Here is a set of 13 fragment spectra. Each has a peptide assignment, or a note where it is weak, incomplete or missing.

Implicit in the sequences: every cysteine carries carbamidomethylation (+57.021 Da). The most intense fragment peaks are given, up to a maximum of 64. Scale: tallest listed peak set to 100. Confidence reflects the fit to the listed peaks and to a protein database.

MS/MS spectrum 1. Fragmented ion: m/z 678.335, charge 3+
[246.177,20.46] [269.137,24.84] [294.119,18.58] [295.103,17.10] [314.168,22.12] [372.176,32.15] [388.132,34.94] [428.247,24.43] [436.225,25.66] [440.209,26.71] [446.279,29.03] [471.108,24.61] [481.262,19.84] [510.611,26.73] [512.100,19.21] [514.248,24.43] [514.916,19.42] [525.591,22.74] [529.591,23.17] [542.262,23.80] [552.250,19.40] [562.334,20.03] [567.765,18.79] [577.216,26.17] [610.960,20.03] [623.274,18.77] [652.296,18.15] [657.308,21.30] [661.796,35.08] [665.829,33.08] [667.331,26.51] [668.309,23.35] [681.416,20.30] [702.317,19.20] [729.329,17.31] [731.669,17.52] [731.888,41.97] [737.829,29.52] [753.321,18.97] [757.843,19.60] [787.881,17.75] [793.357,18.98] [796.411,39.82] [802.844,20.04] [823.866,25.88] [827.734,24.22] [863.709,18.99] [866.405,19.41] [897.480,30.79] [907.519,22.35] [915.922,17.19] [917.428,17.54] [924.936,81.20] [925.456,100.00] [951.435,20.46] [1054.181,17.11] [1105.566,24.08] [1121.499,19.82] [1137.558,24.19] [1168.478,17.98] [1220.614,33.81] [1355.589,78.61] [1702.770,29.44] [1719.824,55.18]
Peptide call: ALEEEIENHATDVHQAVK [highly likely]
Share of listed intensity explained: 28% | Bonds covered: 6 of 17 | Measured neutral mass: 2031.983 Da
Matched peaks:
| m/z | ion |
|---|---|
| 246.177 | y2 |
| 314.168 | b3 |
| 372.176 | LEE internal |
| 388.132 | EEE internal |
| 428.247 | y4-NH3 |
| 436.225 | VHQA internal |
| 665.829 | y12-H2O++ |
| 667.331 | b6-H2O |
| 681.416 | y6 |
| 897.480 | y8 |
| 915.922 | y16-H2O++ |
| 924.936 | y16++ |
| 1105.566 | y10 |
| 1702.770 | y15-NH3 |
| 1719.824 | y15 |

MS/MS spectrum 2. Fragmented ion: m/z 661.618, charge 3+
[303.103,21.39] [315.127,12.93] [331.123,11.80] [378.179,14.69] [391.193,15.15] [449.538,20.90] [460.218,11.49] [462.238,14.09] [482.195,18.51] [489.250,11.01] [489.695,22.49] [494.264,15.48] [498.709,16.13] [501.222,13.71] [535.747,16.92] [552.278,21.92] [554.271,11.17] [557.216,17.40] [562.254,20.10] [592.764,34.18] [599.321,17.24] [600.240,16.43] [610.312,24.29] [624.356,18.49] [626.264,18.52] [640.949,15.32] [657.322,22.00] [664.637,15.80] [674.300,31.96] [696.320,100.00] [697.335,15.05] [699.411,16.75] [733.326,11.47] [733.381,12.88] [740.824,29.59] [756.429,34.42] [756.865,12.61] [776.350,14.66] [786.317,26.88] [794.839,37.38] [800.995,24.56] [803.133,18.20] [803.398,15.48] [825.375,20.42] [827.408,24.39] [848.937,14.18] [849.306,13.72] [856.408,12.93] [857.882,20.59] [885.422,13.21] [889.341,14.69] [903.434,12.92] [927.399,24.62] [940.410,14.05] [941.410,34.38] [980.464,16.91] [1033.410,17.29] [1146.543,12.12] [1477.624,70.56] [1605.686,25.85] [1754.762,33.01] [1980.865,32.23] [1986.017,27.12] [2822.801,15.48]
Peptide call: ETFQMYDKDESGYVDR [highly likely]
Share of listed intensity explained: 16% | Bonds covered: 6 of 15 | Measured neutral mass: 1981.832 Da
Matched peaks:
| m/z | ion |
|---|---|
| 552.278 | y4 |
| 794.839 | y13-NH3++ |
| 825.375 | y7 |
| 927.399 | y15++ |
| 940.410 | y8 |
| 1477.624 | y12 |
| 1605.686 | y13 |

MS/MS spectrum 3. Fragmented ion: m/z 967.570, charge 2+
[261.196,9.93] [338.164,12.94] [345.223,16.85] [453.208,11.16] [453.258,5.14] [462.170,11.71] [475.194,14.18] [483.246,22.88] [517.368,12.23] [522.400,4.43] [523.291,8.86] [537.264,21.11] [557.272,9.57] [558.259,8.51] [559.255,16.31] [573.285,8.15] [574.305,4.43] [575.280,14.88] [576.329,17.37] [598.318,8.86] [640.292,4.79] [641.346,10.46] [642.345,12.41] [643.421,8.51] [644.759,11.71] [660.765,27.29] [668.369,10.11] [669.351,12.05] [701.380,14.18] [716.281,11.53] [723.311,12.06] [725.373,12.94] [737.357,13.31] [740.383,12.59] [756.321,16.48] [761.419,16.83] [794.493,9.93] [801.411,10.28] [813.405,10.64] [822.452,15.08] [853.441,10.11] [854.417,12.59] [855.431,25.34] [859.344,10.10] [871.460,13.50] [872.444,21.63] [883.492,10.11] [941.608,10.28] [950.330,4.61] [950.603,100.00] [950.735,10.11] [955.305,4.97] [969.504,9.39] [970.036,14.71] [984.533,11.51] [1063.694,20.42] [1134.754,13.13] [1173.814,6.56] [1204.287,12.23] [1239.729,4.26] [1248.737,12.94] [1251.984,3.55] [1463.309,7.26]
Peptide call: TTLQELNAIPPILELLR [highly likely]
Share of listed intensity explained: 25% | Bonds covered: 4 of 16 | Measured neutral mass: 1933.125 Da
Matched peaks:
| m/z | ion |
|---|---|
| 573.285 | b5 |
| 643.421 | y5 |
| 668.369 | b6-H2O |
| 669.351 | b6-NH3 |
| 853.441 | b8-H2O |
| 854.417 | b8-NH3 |
| 871.460 | b8 |
| 950.603 | y8 |
| 984.533 | b9 |
| 1063.694 | y9 |

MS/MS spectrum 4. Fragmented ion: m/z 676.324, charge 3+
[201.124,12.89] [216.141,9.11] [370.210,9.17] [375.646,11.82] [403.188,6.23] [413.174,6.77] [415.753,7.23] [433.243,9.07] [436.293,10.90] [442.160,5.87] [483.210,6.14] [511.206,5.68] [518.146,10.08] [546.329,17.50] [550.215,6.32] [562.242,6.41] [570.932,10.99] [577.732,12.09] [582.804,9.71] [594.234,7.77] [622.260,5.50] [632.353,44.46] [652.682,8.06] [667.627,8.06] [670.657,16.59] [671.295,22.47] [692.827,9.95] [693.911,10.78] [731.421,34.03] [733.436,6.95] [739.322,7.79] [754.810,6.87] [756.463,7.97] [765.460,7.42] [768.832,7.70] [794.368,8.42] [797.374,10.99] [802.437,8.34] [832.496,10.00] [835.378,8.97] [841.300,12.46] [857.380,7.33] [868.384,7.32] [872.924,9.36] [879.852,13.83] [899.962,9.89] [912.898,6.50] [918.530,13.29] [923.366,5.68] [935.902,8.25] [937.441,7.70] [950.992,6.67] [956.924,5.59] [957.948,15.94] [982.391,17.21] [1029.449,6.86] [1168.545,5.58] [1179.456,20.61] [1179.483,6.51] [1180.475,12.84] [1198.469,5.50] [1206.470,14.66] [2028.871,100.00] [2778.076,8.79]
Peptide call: AHDWVEEDQSVVSIDVAK [about even]
Measured neutral mass: 2025.950 Da
Matched peaks:
| m/z | ion |
|---|---|
| 201.124 | y2-NH3 |
| 415.753 | y8++ |
| 632.353 | y6 |
| 670.657 | precursor-NH3+++ |
| 731.421 | y7 |
| 982.391 | b8 |
| 1179.483 | b10-H2O |
| 1180.475 | b10-NH3 |

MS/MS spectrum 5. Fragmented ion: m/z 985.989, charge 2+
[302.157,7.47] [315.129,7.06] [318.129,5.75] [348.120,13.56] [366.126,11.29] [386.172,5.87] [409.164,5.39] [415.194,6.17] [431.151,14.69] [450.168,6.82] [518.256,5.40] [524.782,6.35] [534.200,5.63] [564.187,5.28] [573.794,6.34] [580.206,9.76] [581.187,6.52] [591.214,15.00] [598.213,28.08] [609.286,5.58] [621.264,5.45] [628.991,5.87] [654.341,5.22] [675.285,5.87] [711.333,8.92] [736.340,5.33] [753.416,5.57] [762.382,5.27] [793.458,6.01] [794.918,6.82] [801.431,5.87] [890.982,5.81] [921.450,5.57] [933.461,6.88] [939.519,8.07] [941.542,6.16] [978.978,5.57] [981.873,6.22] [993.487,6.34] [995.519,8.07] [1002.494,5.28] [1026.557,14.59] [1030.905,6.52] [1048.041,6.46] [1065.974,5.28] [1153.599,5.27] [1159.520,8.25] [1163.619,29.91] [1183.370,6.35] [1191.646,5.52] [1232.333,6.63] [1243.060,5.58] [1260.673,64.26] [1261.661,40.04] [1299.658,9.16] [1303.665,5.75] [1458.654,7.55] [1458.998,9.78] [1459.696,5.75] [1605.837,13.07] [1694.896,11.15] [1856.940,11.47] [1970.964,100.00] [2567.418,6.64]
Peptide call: DYSTMLPHSFLEYVIR [highly likely]
Share of listed intensity explained: 45% | Bonds covered: 7 of 15 | Measured neutral mass: 1969.963 Da
Matched peaks:
| m/z | ion |
|---|---|
| 348.120 | b3-H2O |
| 366.126 | b3 |
| 573.794 | y9-NH3++ |
| 580.206 | b5-H2O |
| 598.213 | b5 |
| 711.333 | b12++ |
| 794.918 | y13-NH3++ |
| 939.519 | y7 |
| 1026.557 | y8 |
| 1163.619 | y9 |
| 1260.673 | y10 |
| 1605.837 | y13 |
| 1970.964 | precursor |

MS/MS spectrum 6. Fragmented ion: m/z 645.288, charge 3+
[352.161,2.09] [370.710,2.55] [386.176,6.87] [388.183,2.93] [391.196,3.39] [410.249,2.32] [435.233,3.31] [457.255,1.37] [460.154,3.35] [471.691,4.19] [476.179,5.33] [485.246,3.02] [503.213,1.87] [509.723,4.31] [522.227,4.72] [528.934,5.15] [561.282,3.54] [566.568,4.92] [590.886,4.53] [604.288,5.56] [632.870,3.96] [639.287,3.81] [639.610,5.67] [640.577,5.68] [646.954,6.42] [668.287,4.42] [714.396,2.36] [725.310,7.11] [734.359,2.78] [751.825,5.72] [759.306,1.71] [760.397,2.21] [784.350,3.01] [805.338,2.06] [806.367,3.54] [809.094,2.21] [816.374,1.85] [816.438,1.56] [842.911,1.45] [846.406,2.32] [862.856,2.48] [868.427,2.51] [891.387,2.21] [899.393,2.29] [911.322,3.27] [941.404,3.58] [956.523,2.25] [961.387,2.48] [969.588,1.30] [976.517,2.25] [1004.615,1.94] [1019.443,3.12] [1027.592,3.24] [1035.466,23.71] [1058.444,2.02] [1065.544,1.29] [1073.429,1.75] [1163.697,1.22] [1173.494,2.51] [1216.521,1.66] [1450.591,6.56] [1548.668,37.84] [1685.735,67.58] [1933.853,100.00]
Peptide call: TFHVDSPDEREEWMR [highly likely]
Share of listed intensity explained: 63% | Bonds covered: 5 of 14 | Measured neutral mass: 1932.842 Da
Matched peaks:
| m/z | ion |
|---|---|
| 352.161 | HVD internal |
| 386.176 | b3 |
| 457.255 | a4 |
| 485.246 | b4 |
| 509.723 | y7-NH3++ |
| 639.287 | precursor-H2O+++ |
| 639.610 | precursor-NH3+++ |
| 725.310 | y11++ |
| 784.350 | b7 |
| 899.393 | b8 |
| 1035.466 | y7 |
| 1548.668 | y12 |
| 1685.735 | y13 |
| 1933.853 | precursor |

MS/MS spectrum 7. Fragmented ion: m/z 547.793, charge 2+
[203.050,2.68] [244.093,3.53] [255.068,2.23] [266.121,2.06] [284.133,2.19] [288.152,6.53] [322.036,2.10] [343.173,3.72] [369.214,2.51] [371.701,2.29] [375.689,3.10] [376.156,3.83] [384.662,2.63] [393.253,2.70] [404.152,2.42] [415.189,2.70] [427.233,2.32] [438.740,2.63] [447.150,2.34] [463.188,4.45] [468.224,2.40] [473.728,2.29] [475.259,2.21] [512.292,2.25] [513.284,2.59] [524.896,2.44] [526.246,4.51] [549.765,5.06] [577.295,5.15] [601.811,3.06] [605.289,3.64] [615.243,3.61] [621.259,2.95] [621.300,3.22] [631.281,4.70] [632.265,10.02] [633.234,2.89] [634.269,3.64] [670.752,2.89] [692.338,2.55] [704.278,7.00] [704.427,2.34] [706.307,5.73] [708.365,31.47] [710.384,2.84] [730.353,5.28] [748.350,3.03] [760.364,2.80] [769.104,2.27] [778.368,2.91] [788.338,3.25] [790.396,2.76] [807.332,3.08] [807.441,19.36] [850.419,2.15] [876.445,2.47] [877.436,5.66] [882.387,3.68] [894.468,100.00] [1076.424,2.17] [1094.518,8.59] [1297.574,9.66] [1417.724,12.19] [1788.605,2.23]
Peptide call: SISVSNNFVK [highly likely]
Share of listed intensity explained: 47% | Bonds covered: 4 of 9 | Measured neutral mass: 1093.571 Da
Matched peaks:
| m/z | ion |
|---|---|
| 288.152 | b3 |
| 369.214 | b4-H2O |
| 393.253 | y3 |
| 438.740 | y8-H2O++ |
| 708.365 | y6 |
| 790.396 | y7-NH3 |
| 807.441 | y7 |
| 876.445 | y8-H2O |
| 877.436 | y8-NH3 |
| 894.468 | y8 |

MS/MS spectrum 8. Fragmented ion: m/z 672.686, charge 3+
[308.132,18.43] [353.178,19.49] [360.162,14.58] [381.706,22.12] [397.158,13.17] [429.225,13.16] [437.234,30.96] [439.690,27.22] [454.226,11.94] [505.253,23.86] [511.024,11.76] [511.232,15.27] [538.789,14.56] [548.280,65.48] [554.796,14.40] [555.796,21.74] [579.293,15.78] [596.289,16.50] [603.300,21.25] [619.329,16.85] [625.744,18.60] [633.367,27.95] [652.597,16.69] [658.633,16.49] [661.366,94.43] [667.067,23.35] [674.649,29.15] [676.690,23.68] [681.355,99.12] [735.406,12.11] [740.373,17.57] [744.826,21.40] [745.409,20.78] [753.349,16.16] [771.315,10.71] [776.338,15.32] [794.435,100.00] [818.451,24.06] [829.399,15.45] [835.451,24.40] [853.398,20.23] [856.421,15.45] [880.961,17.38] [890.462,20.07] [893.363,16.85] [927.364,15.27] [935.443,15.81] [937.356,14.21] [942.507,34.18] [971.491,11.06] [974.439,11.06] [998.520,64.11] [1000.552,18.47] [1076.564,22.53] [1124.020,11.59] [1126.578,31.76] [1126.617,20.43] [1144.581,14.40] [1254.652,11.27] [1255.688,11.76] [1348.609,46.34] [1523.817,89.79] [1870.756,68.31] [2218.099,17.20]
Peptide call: REYVLTQQGFIYQGSVK [highly likely]
Share of listed intensity explained: 36% | Bonds covered: 7 of 16 | Measured neutral mass: 2015.036 Da
Matched peaks:
| m/z | ion |
|---|---|
| 381.706 | b6++ |
| 437.234 | b7-NH3++ |
| 548.280 | b4 |
| 554.796 | y10-H2O++ |
| 603.300 | b10-NH3++ |
| 633.367 | a5 |
| 661.366 | b5 |
| 681.355 | y6 |
| 794.435 | y7 |
| 890.462 | b7 |
| 998.520 | y9 |
| 1126.578 | y10 |
| 1254.652 | y11 |

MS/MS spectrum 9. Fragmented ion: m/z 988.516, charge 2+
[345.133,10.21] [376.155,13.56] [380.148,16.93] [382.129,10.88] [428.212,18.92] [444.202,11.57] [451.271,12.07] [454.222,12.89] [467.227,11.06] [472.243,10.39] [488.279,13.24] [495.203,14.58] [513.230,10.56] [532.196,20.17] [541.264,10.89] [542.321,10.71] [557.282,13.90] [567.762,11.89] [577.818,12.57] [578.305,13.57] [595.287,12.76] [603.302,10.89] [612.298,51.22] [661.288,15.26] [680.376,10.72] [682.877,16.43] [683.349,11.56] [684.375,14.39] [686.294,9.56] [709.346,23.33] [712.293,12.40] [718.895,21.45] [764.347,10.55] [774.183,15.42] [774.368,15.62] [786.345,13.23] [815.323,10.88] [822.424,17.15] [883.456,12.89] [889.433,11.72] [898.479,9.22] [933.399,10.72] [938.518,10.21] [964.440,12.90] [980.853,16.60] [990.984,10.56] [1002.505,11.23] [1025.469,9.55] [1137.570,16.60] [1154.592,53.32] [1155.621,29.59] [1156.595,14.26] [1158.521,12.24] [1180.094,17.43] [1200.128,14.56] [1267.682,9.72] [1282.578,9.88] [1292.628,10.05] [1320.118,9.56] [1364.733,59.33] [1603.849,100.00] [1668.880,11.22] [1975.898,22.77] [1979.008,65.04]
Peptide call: TGDVPAAPLPGPPNITMATR [highly likely]
Share of listed intensity explained: 32% | Bonds covered: 5 of 19 | Measured neutral mass: 1975.017 Da
Matched peaks:
| m/z | ion |
|---|---|
| 541.264 | b6 |
| 612.298 | b7 |
| 682.877 | y13++ |
| 709.346 | b8 |
| 822.424 | b9 |
| 1137.570 | y11-NH3 |
| 1154.592 | y11 |
| 1267.682 | y12 |
| 1364.733 | y13 |
| 1603.849 | y16 |

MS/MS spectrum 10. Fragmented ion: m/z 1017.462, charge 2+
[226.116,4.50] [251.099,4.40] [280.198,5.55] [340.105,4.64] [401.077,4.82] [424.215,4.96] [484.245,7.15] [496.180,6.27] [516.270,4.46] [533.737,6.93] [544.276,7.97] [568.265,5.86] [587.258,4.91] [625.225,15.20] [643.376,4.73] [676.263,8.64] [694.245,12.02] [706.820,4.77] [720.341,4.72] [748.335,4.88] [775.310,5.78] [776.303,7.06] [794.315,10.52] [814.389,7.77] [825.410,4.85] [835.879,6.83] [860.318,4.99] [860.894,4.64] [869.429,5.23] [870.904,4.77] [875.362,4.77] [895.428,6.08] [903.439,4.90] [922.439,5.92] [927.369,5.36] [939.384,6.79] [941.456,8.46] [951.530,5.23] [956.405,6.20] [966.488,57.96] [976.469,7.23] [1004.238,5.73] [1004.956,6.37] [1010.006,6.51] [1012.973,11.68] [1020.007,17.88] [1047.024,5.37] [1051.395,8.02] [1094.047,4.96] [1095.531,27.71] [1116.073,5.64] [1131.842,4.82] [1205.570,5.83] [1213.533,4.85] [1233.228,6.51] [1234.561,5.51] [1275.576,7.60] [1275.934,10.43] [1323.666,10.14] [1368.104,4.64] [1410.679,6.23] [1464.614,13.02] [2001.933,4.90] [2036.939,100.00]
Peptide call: DYMNTSVQEPPLDYSFK [highly likely]
Share of listed intensity explained: 25% | Bonds covered: 5 of 16 | Measured neutral mass: 2032.909 Da
Matched peaks:
| m/z | ion |
|---|---|
| 251.099 | a2 |
| 544.276 | y4 |
| 625.225 | b5 |
| 694.245 | b6-H2O |
| 869.429 | y7 |
| 939.384 | b8 |
| 966.488 | y8 |
| 1051.395 | b9-NH3 |
| 1095.531 | y9 |
| 1205.570 | y10-H2O |

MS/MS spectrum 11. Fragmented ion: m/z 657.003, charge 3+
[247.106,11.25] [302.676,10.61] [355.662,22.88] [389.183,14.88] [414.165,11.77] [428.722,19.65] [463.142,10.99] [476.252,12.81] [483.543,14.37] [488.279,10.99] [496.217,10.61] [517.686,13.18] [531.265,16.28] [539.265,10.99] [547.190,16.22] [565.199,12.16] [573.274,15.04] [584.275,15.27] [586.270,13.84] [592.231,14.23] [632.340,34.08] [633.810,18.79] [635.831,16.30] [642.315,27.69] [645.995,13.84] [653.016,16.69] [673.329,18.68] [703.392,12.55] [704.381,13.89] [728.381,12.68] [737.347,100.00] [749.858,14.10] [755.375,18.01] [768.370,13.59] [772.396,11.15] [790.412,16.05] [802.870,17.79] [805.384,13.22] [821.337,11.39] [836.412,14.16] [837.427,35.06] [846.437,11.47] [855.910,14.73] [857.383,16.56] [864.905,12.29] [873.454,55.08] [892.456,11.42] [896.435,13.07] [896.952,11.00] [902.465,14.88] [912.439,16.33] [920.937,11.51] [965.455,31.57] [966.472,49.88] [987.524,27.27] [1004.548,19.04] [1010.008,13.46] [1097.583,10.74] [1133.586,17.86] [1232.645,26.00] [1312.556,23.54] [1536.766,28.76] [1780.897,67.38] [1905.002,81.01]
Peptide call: KLQDFASTIEVM[Oxidation]EEGKK [highly likely]
Share of listed intensity explained: 33% | Bonds covered: 7 of 16 | Measured neutral mass: 1967.987 Da
Matched peaks:
| m/z | ion |
|---|---|
| 531.265 | y9-NH3++ |
| 632.340 | b5 |
| 633.810 | y11++ |
| 737.347 | y6 |
| 772.396 | b7-H2O |
| 790.412 | b7 |
| 836.412 | y7 |
| 855.910 | y15-NH3++ |
| 873.454 | b8-H2O |
| 912.439 | y16-NH3++ |
| 920.937 | y16++ |
| 965.455 | y8 |
| 987.524 | b9-NH3 |
| 1004.548 | b9 |
| 1133.586 | b10 |
| 1232.645 | b11 |

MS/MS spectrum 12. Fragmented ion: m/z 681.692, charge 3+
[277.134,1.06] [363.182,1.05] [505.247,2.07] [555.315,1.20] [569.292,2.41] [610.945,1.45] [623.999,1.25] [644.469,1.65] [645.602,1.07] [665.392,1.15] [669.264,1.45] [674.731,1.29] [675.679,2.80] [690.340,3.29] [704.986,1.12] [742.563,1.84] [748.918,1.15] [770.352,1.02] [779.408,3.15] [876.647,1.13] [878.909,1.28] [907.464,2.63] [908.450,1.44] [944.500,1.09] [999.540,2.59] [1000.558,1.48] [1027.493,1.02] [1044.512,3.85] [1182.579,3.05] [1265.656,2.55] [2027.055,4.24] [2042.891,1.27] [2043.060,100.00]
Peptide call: RHTGVIPTHHQFITNER [highly likely]
Share of listed intensity explained: 76% | Bonds covered: 4 of 16 | Measured neutral mass: 2042.054 Da
Matched peaks:
| m/z | ion |
|---|---|
| 277.134 | b2-NH3 |
| 675.679 | precursor-H2O+++ |
| 690.340 | y11++ |
| 779.408 | y6 |
| 907.464 | y7 |
| 999.540 | b9 |
| 1027.493 | y8-NH3 |
| 1044.512 | y8 |
| 2043.060 | precursor |

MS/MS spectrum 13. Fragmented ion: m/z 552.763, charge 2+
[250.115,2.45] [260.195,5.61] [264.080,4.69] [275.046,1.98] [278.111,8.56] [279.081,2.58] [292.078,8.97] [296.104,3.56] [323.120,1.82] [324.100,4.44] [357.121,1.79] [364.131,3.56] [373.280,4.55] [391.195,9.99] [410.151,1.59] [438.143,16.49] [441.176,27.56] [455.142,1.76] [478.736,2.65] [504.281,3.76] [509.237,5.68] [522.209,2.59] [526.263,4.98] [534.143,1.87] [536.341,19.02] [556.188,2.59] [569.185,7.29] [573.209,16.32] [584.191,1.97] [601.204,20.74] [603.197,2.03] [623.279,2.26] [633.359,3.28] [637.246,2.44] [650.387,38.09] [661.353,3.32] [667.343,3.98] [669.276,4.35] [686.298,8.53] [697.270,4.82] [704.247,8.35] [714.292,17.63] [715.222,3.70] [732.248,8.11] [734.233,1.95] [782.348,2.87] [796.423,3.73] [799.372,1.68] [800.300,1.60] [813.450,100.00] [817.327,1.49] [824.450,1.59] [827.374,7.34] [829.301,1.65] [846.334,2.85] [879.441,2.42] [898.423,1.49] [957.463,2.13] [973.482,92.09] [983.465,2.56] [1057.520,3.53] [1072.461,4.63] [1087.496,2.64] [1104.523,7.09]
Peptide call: MCYNYLIK [almost certain]
Share of listed intensity explained: 72% | Bonds covered: 6 of 7 | Measured neutral mass: 1103.511 Da
Matched peaks:
| m/z | ion |
|---|---|
| 260.195 | y2 |
| 264.080 | a2 |
| 278.111 | YN internal |
| 292.078 | b2 |
| 296.104 | CY-CO internal |
| 324.100 | CY internal |
| 373.280 | y3 |
| 391.195 | NYL internal |
| 438.143 | CYN internal |
| 441.176 | YNY internal |
| 455.142 | b3 |
| 504.281 | NYLI internal |
| 536.341 | y4 |
| 569.185 | b4 |
| 601.204 | CYNY internal |
| 633.359 | y5-NH3 |
| 650.387 | y5 |
| 715.222 | b5-NH3 |
| 732.248 | b5 |
| 796.423 | y6-NH3 |
| 813.450 | y6 |
| 973.482 | y7 |
| 1104.523 | precursor |

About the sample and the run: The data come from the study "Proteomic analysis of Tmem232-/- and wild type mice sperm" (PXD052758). The sample comes from Mus musculus. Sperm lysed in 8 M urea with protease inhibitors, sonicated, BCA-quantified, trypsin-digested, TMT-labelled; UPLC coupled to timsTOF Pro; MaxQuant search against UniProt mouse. enzyme=trypsin. The spectra were recorded on timsTOF Pro. Where isotope peaks gave a fragment's charge, it was converted to its singly charged m/z.